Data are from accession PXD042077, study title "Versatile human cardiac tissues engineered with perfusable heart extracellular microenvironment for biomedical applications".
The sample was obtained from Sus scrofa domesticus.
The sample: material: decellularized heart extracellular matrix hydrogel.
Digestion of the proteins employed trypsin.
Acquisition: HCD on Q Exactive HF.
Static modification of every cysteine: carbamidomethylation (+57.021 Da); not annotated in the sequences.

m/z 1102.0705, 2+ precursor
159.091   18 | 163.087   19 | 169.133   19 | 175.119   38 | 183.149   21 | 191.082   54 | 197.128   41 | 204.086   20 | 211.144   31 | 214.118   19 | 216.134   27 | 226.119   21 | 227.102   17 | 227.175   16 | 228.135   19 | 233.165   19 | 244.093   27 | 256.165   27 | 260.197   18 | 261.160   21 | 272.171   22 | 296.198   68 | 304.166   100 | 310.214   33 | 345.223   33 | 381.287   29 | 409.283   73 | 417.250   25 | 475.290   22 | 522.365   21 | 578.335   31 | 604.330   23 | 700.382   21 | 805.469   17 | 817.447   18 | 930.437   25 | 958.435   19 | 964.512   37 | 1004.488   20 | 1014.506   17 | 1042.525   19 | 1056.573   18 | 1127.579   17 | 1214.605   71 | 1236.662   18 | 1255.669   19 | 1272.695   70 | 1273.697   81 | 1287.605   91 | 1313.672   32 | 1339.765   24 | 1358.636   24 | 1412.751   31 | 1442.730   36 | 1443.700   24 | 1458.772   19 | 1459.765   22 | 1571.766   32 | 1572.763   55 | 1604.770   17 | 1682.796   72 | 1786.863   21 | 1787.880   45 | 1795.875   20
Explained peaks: 163.087: a1+ | 191.082: b1+ | 260.197: y2+ | 304.166: b2+ | 417.250: b3+ | 475.290: y4+ | 604.330: y5+ | 817.447: y7+ | 964.512: y8+ | 1127.579: y9+ | 1214.605: y10+ | 1313.672: y11+ | 1442.730: y12+ | 1571.766: y13+ | 1572.763: y13+ isotope | 1786.863: y15+ | 1787.880: y15+ isotope
What it could be:
1. (+43.01)-FLISKEEVSYFNVESQLK 90%
Mods: carbamylation on the N-terminus; Molecular formula: C101H155N23O32; Calculated mass: 2202.1209 Da; Observed mass: 2202.126 Da; Order not fixed by the main ion series: S4-K5, N12-V13, S15-Q16, L17-K18